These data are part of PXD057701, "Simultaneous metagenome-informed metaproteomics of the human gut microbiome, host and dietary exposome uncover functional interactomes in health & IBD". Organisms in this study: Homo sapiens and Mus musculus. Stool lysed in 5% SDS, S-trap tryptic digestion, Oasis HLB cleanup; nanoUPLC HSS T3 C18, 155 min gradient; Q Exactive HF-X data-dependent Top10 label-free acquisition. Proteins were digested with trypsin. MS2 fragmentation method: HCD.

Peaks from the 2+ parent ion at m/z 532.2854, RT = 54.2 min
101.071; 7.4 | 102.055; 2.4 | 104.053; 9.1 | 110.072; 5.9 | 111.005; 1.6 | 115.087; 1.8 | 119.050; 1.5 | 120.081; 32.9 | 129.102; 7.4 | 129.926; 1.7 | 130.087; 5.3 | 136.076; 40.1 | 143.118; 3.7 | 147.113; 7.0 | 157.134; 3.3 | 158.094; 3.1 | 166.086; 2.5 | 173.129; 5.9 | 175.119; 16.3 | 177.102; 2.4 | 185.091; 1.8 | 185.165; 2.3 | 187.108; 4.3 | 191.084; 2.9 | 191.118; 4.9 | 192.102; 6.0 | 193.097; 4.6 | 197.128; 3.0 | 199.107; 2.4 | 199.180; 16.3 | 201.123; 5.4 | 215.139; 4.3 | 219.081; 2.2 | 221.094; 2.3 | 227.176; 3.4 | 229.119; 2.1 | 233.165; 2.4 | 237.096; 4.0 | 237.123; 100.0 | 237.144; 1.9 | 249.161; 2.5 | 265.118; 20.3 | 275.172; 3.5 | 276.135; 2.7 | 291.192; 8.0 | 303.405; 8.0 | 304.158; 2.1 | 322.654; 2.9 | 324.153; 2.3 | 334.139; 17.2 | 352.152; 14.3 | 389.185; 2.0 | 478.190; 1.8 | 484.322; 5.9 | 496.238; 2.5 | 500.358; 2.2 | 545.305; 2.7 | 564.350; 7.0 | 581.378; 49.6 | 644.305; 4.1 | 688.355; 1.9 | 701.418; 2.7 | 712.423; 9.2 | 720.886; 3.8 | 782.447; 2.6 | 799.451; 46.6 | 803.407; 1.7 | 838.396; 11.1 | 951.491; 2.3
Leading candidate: TYSMPPIVR
Confidence: confident, 99%
Modified residues: none | Formula: C48H78N12O13S | Calculated mass: 1062.5532 Da | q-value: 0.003 | Protein match: Alpha-1-antitrypsin 1-4 (Serpina1d, Q00897) | Residues: 376-384 | Protein's organism: Mus musculus | Residues whose order the peaks leave open: T1-Y2, P6-V8
Explained peaks:
237.123	a2
581.378	y5
799.451	y7
136.076	immonium Y
265.118	b2
334.139	b3-18
175.119	y1
352.152	b3
712.423	y6
104.053	immonium M
291.192	y5^2
564.350	y5-17
484.322	y4
158.094	y1-17
191.084	int(SM-28)
324.153	a3
219.081	int(SM)